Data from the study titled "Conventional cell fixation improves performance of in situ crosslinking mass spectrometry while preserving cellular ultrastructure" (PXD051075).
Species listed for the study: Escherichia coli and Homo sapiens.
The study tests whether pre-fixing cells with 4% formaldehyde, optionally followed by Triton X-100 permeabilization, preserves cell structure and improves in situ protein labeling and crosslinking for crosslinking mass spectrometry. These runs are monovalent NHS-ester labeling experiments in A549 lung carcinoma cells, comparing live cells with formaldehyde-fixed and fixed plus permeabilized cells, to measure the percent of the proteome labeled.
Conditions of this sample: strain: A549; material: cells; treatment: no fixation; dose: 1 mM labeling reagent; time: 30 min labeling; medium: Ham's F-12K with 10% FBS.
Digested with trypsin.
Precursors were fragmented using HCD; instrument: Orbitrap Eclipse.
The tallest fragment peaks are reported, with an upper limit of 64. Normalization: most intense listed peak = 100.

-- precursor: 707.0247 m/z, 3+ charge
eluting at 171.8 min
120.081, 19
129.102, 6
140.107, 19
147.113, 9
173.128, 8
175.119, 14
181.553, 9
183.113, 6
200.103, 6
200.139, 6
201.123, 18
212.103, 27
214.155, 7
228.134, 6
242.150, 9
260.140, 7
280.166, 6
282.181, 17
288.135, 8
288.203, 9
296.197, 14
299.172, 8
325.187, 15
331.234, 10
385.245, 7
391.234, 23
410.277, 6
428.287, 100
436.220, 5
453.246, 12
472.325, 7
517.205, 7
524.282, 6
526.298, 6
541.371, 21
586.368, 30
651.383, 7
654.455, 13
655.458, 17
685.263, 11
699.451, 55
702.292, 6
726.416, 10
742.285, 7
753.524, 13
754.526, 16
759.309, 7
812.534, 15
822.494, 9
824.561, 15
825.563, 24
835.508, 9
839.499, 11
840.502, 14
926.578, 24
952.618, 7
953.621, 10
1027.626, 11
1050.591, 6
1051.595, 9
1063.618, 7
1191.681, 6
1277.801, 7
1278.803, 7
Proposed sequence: QLC(cam)DNAGFDATNILNK(prop)LR
Confidence: probable, 90%
Mods: carbamidomethylation on C3 and propionylation on K16
Precursor error: -0.2 ppm
Share of listed intensity explained: 28%
Bond coverage: 12 of 17
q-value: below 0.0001
Protein match: T-complex protein 1 subunit eta (CCT7, Q99832)
Residues the ladder does not order: Q1-L2, C3-D4, N5-A6, F8-A10
Assigned peaks:
F immonium	120.08
y1	175.12
a2	214.16
b2	242.15
y2	288.20
y3	472.33
b4	517.21
y4	586.37
b6-NH3	685.26
y5	699.45
b6	702.29
b7-NH3	742.29
b7	759.31
y6	812.53
y7	926.58
y8	1027.63